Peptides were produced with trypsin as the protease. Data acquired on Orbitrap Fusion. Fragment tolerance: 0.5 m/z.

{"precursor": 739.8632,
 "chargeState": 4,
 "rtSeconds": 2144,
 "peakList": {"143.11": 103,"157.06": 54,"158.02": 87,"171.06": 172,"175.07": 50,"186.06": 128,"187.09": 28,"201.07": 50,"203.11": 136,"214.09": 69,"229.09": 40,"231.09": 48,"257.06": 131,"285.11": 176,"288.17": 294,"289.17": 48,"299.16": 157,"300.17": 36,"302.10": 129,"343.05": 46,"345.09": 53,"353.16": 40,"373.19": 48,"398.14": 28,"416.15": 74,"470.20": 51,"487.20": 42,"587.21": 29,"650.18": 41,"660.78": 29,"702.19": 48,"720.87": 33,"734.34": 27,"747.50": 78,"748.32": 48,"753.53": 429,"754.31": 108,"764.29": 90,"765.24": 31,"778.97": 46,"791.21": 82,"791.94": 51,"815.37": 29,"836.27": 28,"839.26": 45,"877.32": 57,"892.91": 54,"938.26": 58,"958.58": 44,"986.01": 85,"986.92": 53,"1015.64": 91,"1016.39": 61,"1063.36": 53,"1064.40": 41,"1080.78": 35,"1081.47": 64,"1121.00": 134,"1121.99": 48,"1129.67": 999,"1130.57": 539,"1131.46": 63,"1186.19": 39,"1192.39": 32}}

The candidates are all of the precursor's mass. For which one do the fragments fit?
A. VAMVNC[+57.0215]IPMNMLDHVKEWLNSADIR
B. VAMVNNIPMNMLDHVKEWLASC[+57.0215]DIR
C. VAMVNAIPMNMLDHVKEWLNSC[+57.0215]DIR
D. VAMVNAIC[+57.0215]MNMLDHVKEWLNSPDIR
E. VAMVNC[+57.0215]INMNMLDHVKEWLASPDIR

Option C. The number of matched b and y ions is 8 for A, 9 for B, 21 for C, 10 for D and 5 for E.

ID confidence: high
What each peak is: a2 = 143.11; y1-H2O = 157.06; y1-NH3 = 158.02; b2 = 171.06; y1 = 175.07; y2 = 288.17; b3 = 302.10; y5 = 650.18; y18 3+ = 753.53; y6 = 764.29; y6 M+1 = 765.24; y12 2+ = 778.97; y19 3+ = 791.21; y13 2+ = 836.27; y7 = 877.32; y14 2+ = 892.91; y15 2+ = 958.58; y16 2+ = 1015.64; y8 = 1063.36; y8 M+1 = 1064.40; y18-NH3 2+ or y18-H2O 2+ = 1121.00; y18 2+ = 1129.67; y19 2+ = 1186.19; y9 = 1192.39